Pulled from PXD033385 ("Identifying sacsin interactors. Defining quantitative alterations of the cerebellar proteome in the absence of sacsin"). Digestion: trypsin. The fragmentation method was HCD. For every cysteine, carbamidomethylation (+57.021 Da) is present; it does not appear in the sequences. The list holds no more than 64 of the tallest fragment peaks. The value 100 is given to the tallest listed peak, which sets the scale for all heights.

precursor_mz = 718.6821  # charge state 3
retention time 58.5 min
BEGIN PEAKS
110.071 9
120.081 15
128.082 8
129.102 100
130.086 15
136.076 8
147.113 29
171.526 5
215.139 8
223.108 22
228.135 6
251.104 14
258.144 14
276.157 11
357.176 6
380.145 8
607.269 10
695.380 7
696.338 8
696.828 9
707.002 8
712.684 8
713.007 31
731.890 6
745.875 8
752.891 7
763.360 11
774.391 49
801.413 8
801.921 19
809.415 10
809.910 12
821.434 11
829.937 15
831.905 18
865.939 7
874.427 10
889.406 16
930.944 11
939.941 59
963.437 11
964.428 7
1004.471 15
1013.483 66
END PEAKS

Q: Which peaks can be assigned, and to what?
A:
y1-H2O	129.102
y17 2+	1013.483
b16 2+	939.941
y13 2+	774.391
prec-NH3 3+	713.007
y1	147.113
y14 2+	831.905
y15 2+	889.406
F immonium	120.081
y1-NH3	130.086
b17 2+	1004.471
y2-H2O	258.144
b14 2+	809.910
b16-H2O 2+	930.944
y8	963.437
y2	276.157
y6	763.360
b15 2+	874.427
b5	607.269
b12 2+	696.338
prec-H2O 3+	712.684
b13 2+	745.875
internal-EVQ	357.176
internal-VQ	228.135

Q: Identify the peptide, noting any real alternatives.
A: KFTDDLRESVAEVQEMEK
Chance of being right: 99%

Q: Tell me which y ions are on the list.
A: y1, y2, y6, y8, y13, y14, y15 and y17.

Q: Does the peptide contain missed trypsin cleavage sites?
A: 2 altogether: after K1 and R7.

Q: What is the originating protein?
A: IQ motif and SEC7 domain-containing protein 1 (Iqsec1, Q8R0S2, Mus musculus), residues 850 to 867.

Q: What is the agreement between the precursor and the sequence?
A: Since the calculated m/z is 718.6843, the error works out to -3.1 ppm.